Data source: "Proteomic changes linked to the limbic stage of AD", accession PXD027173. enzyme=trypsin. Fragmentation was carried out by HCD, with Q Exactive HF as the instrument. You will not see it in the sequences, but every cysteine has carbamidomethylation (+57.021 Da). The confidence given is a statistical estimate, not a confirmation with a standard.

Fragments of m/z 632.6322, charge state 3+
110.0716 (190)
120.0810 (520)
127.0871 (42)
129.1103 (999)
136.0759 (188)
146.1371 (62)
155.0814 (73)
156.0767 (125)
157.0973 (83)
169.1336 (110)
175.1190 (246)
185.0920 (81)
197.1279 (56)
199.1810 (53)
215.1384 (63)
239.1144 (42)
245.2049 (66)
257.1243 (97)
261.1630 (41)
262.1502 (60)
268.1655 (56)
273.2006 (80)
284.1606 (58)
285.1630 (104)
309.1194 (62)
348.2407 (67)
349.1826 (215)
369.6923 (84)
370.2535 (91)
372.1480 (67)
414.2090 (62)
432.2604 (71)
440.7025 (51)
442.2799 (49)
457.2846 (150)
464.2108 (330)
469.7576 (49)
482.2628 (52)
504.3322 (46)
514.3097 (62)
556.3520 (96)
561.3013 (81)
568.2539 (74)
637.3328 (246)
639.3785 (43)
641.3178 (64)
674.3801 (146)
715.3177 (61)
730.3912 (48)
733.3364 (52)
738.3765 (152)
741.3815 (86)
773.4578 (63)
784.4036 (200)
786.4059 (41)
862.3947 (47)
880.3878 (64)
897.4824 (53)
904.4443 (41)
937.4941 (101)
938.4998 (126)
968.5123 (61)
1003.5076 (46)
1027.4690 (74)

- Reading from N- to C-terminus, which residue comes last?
  Histidine, i.e. H.

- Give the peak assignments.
  H immonium 110.0716; F immonium 120.0810; y1 156.0767; a2 215.1384; y2-H2O 239.1144; y2 257.1243; internal PGL 268.1655; y7++ 369.6923; y3 372.1480; b7++ 440.7025; internal PGLVD 482.2628; y6 641.3178; b6-H2O 715.3177; b6 733.3364; y7 738.3765; b7-H2O 862.3947; b7 880.3878; b8 1027.4690

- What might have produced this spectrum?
  ELSHHEFFMPGLVDTH (0.99)

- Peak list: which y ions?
  y1, y2, y3, y6 and y7.

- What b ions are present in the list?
  b6, b7 and b8.

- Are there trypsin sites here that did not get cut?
  It has none.